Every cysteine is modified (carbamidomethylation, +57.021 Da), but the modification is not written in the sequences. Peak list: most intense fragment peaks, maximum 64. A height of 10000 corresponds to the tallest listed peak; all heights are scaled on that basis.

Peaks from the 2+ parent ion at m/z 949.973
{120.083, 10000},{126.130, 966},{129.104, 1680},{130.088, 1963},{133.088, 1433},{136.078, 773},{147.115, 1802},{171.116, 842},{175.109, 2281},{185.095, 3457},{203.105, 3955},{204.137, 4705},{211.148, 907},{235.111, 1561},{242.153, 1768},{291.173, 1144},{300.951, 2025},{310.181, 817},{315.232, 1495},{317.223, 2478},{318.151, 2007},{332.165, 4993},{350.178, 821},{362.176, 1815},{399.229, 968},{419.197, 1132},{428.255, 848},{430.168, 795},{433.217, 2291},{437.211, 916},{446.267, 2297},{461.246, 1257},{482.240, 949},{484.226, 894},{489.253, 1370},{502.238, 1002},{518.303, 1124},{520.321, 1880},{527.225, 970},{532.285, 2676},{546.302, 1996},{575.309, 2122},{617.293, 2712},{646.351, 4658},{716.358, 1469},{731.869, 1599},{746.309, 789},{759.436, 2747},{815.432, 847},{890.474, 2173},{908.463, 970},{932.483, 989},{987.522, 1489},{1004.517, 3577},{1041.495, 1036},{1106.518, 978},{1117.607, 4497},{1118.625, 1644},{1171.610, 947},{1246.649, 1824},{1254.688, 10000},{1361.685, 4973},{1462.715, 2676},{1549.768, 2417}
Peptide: TTFSTN[+0.9840]ELNMLAEEIGK
Confidence: 0.99
Alternative assignments: n/a
Molecular formula: C81H131N19O31S; Explained intensity: 58%; Order taken from the database: none
Peak identities:
mz,ion
147.115,y(1)
204.137,y(2)
317.223,y(3)
446.267,y(4)
575.309,y(5)
646.351,y(6)
759.436,y(7)
890.474,y(8)
1004.517,y(9)
1117.607,y(10)
1246.649,y(11)
1361.685,y(12)
1462.715,y(13)
731.869,y(13)²⁺
1549.768,y(14)
203.105,b(2)
350.178,b(3)
437.211,b(4)
129.104,y(1)-H2O
130.088,y(1)-NH3
428.255,y(4)-H2O
185.095,b(2)-H2O
332.165,b(3)-H2O
419.197,b(4)-H2O
175.109,a(2)
171.116,int. IG
235.111,int. FS
120.083,imm(F)

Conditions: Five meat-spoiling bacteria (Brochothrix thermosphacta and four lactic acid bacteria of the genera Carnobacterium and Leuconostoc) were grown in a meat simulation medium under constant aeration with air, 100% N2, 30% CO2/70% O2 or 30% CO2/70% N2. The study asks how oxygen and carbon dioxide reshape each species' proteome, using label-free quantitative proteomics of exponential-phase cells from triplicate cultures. Digestion: trypsin. For these measurements the instrument was Q Exactive HF-X and fragmentation was done by HCD.